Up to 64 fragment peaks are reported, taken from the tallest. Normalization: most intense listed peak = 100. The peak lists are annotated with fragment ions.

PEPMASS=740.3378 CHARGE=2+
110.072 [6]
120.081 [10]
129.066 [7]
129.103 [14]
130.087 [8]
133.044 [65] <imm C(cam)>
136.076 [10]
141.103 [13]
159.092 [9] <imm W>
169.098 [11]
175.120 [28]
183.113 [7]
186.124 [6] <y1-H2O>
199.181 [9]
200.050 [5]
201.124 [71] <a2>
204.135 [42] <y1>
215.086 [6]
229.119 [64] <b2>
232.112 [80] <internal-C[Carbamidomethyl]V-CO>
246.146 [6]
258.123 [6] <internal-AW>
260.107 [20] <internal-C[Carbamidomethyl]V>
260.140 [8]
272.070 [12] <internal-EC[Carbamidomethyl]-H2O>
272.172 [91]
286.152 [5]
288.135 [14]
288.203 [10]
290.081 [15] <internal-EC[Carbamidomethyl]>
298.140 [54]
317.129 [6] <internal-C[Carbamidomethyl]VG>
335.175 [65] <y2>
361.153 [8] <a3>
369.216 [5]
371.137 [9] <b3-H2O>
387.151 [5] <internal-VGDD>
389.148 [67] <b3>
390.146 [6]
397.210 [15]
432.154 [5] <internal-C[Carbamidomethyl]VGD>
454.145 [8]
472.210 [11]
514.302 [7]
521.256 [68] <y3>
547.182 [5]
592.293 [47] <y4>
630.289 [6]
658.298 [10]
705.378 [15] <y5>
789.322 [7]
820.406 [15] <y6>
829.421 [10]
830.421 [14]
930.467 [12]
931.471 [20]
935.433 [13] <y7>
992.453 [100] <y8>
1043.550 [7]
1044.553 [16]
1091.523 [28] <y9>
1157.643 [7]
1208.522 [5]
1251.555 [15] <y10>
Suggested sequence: VEC[Carbamidomethyl]VGDDIAWMK[Carbamidomethyl]
P(correct): 55%
Could also be: VEC[Carbamidomethyl]VGDDIAWM[Carbamidomethyl]K - 20%; something unlisted - 25%

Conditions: Sample origin: Homo sapiens. Proteins were cut into peptides with trypsin. Instrument and fragmentation method: Q Exactive, HCD.